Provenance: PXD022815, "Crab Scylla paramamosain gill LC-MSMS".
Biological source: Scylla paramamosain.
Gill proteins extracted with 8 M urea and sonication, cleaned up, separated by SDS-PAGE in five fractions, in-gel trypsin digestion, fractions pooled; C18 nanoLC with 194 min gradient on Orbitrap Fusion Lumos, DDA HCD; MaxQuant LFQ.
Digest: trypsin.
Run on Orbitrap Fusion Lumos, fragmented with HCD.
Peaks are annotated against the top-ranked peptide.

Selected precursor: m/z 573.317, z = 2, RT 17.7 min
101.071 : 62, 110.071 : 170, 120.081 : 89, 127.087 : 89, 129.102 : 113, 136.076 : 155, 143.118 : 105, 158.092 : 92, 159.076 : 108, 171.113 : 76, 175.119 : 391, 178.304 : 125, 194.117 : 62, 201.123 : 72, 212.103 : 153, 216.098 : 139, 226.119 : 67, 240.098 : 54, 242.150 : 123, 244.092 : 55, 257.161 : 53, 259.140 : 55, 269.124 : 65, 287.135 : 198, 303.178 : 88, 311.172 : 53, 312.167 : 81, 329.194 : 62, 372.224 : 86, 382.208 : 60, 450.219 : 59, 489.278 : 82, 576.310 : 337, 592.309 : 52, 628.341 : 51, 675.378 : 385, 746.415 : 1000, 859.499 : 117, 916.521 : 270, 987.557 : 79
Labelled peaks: y1 +R at 175.12, y4 +SQV at 489.28, y5 +S at 576.31, y6 +V at 675.38, y7 +A at 746.42, y8 +I at 859.50, y9 +G at 916.52, y10 +A at 987.56, b2 +AS at 159.08, b4 +AG at 287.14, y1-NH3 at 158.09, y2-NH3 at 257.16, b3-H2O at 212.10, b4-H2O at 269.12, b5-H2O at 382.21, a4 at 259.14, internal GI-CO at 143.12, internal GI at 171.11, internal SQ at 216.10, internal AGI at 242.15, Q immonium at 101.07
Call: ASAGIAVSSQVR - almost certain, 99%
Matched intensity: 71% | Bonds covered: 8 of 11 | Species: Scylla paramamosain | Order not shown by the fragments: A1-S2, S9-V11